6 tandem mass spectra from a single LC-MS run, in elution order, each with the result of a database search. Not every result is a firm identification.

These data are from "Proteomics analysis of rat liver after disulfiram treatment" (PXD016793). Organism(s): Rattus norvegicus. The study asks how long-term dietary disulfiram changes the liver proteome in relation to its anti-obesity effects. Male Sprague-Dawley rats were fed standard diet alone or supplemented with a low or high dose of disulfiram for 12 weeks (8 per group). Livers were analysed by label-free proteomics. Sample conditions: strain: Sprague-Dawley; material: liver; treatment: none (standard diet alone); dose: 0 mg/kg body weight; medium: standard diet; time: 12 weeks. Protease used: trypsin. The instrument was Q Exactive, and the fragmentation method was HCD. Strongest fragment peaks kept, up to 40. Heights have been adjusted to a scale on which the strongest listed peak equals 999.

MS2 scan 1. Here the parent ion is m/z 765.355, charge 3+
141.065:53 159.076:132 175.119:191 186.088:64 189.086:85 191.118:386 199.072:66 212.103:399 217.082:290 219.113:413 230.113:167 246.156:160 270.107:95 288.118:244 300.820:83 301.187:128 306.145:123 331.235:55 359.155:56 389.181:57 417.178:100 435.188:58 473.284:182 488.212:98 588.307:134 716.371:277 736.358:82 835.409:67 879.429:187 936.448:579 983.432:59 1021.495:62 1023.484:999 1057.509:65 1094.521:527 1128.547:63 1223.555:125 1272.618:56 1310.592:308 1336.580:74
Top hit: ASAVSGADGNKAEDADVEEM(ox)ALK
Match confidence: 0.90
Molecular formula: C92H152N26O40S | Backbone bonds with an ion: 8 of 22 | Neutral mass: 2293.043 Da
Peak identities: b(2)-H2O = 141.065, b(2) = 159.076, b(3)-H2O = 212.103, b(3) = 230.113, y(3) = 331.235, y(6) = 736.358, y(7) = 835.409, y(19)²⁺ = 983.432, y(9) = 1021.495, y(12) = 1336.580
Probably mixed in: FASEASGYQDNIAR (2+, m/z 764.86): y(1) = 175.119, b(2) = 219.113, y(2) = 246.156, b(3) = 306.145, b(4) = 435.188, y(4) = 473.284, y(5) = 588.307, y(6) = 716.371, y(7) = 879.429, y(8) = 936.448, y(9) = 1023.484, y(10) = 1094.521, y(12) = 1310.592

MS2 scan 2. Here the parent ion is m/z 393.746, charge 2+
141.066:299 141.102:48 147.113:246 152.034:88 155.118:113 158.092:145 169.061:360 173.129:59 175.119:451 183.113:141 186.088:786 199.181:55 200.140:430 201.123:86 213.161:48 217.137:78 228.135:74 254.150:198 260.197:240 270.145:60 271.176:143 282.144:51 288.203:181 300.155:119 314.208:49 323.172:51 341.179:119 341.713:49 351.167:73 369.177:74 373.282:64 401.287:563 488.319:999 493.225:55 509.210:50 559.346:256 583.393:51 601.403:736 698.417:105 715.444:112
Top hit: ANLSLLR
Match confidence: 0.98
Molecular formula: C34H63N11O10 | Backbone bonds with an ion: 6 of 6 | Neutral mass: 785.477 Da
Peak identities: a(2) = 158.092, b(2)-NH3 = 169.061, int. LS-CO = 173.129, y(1) = 175.119, int. LS-H2O = 183.113, b(2) = 186.088, int. NL-CO = 200.140, int. LS = 201.123, int. NL = 228.135, a(3) = 271.176, b(3)-NH3 = 282.144, y(2) = 288.203, int. LSL = 314.208, b(4)-NH3 = 369.177, y(3) = 401.287, y(4) = 488.319, y(5)-H2O = 583.393, y(5) = 601.403, y(6)-NH3 = 698.417, y(6) = 715.444

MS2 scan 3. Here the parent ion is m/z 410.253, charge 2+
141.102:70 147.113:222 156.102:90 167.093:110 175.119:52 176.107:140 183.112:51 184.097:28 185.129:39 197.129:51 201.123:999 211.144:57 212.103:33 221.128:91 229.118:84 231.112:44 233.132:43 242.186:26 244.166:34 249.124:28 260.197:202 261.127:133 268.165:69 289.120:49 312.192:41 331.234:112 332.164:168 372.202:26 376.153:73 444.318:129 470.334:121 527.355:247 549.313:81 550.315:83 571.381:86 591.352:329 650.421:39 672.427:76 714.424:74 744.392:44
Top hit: FTTPLLK
Match confidence: 0.85
Molecular formula: C40H66N8O10 | Backbone bonds with an ion: 5 of 6 | Neutral mass: 818.491 Da
Peak identities: y(1) = 147.113, a(2) = 221.128, b(2)-H2O = 231.112, y(2)-H2O = 242.186, b(2) = 249.124, y(2) = 260.197, int. TPL = 312.192, b(3)-H2O = 332.164, y(4) = 470.334, y(5) = 571.381, y(6) = 672.427

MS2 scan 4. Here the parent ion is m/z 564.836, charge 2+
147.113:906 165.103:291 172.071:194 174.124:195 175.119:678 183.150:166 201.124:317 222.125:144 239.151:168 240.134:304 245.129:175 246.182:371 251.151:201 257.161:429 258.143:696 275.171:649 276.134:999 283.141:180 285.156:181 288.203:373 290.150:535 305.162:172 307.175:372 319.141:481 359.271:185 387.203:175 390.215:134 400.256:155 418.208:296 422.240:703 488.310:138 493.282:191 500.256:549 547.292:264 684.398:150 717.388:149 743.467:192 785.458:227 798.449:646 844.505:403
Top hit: no confident match
Neutral mass: 1127.657 Da

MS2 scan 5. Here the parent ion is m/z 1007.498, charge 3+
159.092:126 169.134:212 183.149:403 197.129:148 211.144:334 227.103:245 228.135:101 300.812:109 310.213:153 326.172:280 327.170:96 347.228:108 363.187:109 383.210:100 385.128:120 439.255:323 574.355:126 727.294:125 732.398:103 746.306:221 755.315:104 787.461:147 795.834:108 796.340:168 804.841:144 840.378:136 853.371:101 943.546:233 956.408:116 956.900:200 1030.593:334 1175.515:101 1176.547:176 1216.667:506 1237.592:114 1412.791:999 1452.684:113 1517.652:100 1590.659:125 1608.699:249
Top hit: unidentified
Neutral mass: 3019.472 Da

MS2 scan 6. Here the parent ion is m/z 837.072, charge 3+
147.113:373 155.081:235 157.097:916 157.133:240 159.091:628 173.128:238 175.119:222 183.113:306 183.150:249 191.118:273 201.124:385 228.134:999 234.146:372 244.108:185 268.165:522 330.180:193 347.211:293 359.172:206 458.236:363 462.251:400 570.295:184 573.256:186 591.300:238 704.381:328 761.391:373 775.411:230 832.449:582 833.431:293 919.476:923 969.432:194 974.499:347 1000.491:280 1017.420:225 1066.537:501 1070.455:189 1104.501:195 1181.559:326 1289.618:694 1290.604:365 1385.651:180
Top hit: unknown
Neutral mass: 2508.194 Da